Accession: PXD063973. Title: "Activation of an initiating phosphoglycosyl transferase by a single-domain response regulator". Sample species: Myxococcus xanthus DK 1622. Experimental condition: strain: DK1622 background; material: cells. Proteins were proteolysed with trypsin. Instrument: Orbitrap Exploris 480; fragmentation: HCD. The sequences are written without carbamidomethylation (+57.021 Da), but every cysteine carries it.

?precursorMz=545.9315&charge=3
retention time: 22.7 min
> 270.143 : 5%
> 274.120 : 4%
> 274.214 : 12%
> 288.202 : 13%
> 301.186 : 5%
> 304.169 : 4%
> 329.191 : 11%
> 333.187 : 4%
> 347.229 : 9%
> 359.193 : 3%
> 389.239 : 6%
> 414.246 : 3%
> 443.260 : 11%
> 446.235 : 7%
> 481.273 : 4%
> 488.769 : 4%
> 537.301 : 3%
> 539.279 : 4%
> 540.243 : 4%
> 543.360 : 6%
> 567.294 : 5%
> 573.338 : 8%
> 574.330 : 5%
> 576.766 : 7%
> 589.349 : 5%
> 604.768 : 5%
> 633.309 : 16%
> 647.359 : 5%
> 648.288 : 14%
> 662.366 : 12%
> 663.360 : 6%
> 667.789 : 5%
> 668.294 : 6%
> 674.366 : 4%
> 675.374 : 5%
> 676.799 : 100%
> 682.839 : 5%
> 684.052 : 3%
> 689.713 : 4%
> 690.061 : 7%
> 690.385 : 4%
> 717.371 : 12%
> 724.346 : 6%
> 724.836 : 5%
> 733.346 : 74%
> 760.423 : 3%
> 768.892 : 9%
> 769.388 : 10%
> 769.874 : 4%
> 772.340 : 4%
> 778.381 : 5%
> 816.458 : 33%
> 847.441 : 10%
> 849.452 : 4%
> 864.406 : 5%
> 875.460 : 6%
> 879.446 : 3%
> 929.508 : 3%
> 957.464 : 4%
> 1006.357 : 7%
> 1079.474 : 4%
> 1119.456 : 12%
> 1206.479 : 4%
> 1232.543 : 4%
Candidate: GLIGSEWDRCDLSK - 99%
Chemical formula: C69H110N20O24S
Mass error: +0.3 ppm
Bond coverage: 7 of 13
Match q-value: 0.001
Protein's organism: Myxococcus xanthus
Neutral mass: 1634.773 Da
Identified fragments: 347.229 = y3; 778.381 = y6; 1079.474 = y8; 540.243 = y8^2; 604.768 = y9^2; 648.288 = y10^2; 676.799 = y11^2; 733.346 = y12^2; 667.789 = y11-18^2; 668.294 = y11-17^2; 724.346 = y12-18^2; 724.836 = y12-17^2; 539.279 = b6-18